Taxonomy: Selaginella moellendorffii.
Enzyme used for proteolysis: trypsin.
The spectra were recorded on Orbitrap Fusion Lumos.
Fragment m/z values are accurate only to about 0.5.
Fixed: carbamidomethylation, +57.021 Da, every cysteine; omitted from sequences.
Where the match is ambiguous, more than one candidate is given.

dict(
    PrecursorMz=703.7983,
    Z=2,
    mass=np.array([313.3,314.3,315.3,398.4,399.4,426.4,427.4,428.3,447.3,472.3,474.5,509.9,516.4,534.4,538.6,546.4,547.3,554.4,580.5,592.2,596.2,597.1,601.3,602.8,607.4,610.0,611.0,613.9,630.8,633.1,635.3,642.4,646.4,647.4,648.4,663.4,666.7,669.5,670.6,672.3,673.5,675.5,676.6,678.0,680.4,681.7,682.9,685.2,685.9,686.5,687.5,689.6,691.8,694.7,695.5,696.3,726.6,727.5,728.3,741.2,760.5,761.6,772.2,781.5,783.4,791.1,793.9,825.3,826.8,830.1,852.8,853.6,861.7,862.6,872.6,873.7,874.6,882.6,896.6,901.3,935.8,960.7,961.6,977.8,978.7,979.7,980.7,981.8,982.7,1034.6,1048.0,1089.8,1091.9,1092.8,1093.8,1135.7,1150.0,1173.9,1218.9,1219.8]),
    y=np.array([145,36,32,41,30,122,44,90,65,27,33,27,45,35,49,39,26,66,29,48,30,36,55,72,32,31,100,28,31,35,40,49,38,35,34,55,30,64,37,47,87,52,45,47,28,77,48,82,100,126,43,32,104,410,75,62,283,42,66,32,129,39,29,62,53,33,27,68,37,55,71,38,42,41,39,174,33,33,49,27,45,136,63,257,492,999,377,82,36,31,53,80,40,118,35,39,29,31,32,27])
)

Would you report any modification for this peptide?
No, there is none to report.

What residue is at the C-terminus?
Arginine, symbol R.

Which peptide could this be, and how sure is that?
TSEESFGDFTMR
Chance of being right: 99%
Alternatives: none close

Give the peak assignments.
554.4 = y4, 669.5 = y5, 726.6 = y6, 873.7 = y7, 960.7 = y8, 447.3 = b4, 534.4 = b5, 853.6 = b8, 516.4 = b5-H2O, 663.4 = b6-H2O, 694.7 = prec-H2O(2+), 670.6 = y5 13C, 727.5 = y6 13C, 874.6 = y7 13C, 961.6 = y8 13C

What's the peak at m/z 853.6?
Peak m/z 853.6 -> b8: the first 8 residues (TSEESFGD), charge 1+.